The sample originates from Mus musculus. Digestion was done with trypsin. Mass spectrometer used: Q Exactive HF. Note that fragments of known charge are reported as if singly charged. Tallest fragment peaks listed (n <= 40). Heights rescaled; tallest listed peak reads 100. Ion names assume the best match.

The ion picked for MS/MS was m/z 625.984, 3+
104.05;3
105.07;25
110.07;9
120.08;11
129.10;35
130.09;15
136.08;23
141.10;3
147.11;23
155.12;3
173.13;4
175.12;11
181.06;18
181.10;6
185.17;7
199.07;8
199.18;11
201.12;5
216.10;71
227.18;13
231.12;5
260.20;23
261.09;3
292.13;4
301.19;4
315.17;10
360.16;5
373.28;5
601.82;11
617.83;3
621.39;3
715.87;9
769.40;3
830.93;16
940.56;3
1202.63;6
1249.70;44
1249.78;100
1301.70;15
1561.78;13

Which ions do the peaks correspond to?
{"147.11": "y(1) +K", "260.20": "y(2) +L", "373.28": "y(3) +I", "1202.63": "y(11)", "601.82": "y(11) 2+", "1301.70": "y(12) +V", "715.87": "y(13) 2+ +E", "1561.78": "y(14) +M", "830.93": "y(15) 2+ +V", "216.10": "b(2) +SQ", "315.17": "b(3) +V", "129.10": "y(1)-H2O", "130.09": "y(1)-NH3", "199.07": "b(2)-NH3", "360.16": "internal-VME", "104.05": "immonium M"}

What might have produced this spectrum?
SQVMEVGGDKDDEIILK, probability 99%

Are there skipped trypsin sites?
1, located after K10.

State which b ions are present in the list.
b2 and b3.

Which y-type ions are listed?
y1, y2, y3, y11, y12, y13, y14 and y15.

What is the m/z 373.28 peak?
m/z 373.28 is y(3): the last 3 residues (ILK), charge 1+.